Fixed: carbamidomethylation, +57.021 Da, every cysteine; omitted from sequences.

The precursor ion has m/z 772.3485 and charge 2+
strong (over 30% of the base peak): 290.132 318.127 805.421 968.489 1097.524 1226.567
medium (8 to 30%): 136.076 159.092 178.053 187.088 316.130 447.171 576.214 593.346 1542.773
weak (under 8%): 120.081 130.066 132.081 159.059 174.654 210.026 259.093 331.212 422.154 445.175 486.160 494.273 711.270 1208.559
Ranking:
* MWEEYPDVYGVR, 99%
PTMs: none
Theoretical neutral mass: 1542.6813 Da
Error: +0.7 ppm
Intensity explained: 86%
Protein match: Chromodomain-helicase-DNA-binding protein 2 (CHD2, O14647)
Position in protein: 99-110
Organism: Homo sapiens
Observed mass: 1542.682 Da
Explained peaks: 331.212 [y3]; 494.273 [y4]; 593.346 [y5]; 805.421 [y7]; 968.489 [y8]; 1097.524 [y9]; 1226.567 [y10]; 318.127 [b2]; 447.171 [b3]; 576.214 [b4]; 1208.559 [y10-H2O]; 290.132 [a2]; 259.093 [int EE]; 316.130 [int WE]; 422.154 [int EEY]; 445.175 [int WEE]; 136.076 [imm(Y)]; 159.092 [imm(W)]

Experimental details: The analysed material came from Homo sapiens. Experimental condition: strain: HEK293T; material: cell lysate immunoprecipitate; genotype: overexpression of tagged ZMYND8, ubiquitin and SPOP. Digestion enzyme: trypsin. The experiment used LTQ Orbitrap Elite as its mass spectrometer. Fragment peaks have been charge-reduced to 1+ wherever their charge could be determined.